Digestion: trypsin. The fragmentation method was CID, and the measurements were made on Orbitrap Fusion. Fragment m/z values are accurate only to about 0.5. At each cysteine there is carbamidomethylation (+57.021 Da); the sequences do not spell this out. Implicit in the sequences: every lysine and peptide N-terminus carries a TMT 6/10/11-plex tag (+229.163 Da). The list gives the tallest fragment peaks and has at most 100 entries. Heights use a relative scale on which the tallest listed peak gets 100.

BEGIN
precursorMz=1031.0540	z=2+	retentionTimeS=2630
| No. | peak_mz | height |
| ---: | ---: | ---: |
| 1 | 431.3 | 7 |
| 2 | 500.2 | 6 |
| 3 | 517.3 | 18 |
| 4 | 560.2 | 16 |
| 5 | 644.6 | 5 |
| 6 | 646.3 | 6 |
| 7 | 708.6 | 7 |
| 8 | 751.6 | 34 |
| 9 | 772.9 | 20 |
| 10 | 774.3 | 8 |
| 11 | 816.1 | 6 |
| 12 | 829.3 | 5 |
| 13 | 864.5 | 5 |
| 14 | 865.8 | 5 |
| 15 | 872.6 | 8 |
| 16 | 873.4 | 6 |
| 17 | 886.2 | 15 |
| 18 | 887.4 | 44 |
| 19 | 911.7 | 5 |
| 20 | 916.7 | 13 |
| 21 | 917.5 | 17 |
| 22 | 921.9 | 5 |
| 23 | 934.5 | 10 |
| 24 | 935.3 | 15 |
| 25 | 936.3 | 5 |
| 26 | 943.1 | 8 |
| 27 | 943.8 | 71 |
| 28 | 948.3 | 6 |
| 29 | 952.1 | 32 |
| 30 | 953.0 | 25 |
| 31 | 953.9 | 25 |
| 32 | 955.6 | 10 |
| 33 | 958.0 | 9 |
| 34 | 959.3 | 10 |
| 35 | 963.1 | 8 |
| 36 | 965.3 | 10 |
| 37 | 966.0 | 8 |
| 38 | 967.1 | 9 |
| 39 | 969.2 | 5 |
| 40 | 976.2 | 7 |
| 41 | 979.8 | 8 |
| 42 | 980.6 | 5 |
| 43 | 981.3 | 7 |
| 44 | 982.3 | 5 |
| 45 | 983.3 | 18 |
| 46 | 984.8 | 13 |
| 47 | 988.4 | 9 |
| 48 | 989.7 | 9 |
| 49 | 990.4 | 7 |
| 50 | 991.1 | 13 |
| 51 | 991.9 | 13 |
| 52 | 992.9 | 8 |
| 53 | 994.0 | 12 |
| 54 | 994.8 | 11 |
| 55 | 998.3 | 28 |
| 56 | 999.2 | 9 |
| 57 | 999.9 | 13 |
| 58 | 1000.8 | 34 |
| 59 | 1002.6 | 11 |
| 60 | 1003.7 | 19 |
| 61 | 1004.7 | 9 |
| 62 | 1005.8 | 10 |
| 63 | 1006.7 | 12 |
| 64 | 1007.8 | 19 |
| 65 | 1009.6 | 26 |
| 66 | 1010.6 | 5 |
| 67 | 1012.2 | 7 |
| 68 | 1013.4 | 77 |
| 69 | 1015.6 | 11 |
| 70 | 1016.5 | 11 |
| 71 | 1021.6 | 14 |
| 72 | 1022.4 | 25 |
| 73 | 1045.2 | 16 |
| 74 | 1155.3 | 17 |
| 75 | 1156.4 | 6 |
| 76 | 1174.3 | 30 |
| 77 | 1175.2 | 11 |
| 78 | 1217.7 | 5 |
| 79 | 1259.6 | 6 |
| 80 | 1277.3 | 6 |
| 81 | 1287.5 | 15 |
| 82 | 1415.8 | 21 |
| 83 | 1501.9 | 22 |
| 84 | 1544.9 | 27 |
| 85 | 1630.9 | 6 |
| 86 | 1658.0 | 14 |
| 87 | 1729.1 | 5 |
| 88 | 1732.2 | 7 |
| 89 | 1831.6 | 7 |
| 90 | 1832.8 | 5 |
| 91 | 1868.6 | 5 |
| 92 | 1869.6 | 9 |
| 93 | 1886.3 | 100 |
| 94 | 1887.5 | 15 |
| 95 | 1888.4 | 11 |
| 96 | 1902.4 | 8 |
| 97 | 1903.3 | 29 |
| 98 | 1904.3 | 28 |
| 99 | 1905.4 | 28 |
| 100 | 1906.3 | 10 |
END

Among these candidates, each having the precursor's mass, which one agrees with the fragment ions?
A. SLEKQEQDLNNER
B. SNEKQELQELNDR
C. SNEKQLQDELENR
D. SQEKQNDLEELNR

Answer: B
b and y ion matches: 7 for A, 26 for B, 13 for C and 6 for D.

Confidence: 99%
Peak annotations: 431.3 [b2]; 500.2 [y4-NH3]; 517.3 [y4]; 560.2 [b3]; 646.3 [y5]; 751.6 [y10(2+)]; 772.9 [b9(2+)]; 774.3 [y6]; 816.1 [y11(2+)]; 887.4 [y7]; 917.5 [b4]; 943.8 [b12(2+)]; 1016.5 [y8]; 1415.8 [b8]; 1501.9 [y10]; 1544.9 [b9]; 1630.9 [y11]; 1658.0 [b10]